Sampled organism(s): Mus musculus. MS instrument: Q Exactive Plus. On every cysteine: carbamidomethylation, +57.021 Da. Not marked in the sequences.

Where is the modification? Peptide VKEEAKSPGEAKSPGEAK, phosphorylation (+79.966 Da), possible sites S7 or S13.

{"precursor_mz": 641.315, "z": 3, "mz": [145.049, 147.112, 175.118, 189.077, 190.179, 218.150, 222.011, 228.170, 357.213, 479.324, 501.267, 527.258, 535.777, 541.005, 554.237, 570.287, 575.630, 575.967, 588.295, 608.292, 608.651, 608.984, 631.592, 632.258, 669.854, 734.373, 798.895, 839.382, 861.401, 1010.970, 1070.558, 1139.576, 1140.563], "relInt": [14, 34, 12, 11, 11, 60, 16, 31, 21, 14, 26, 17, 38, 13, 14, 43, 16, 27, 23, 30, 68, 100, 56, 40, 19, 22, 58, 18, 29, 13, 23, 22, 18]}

The residue carrying it is S7: VKEEAKS(ph)PGEAKSPGEAK. The fragment evidence, y11^2 at 535.777 and y6 at 588.295, agrees with S7 but not with S13.

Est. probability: 98%
Marked peaks:
147.112,y1
218.150,y2
228.170,b2
357.213,b3
501.267,y5
535.777,y11^2
570.287,y6-H2O
588.295,y6
608.292,y17^3
608.651,p-H3PO4^3
608.984,p-H3PO4^3 isotope
669.854,y14-H3PO4^2
734.373,y15-H3PO4^2
798.895,y16-H3PO4^2
1139.576,y12-H3PO4
1140.563,y12-H3PO4 isotope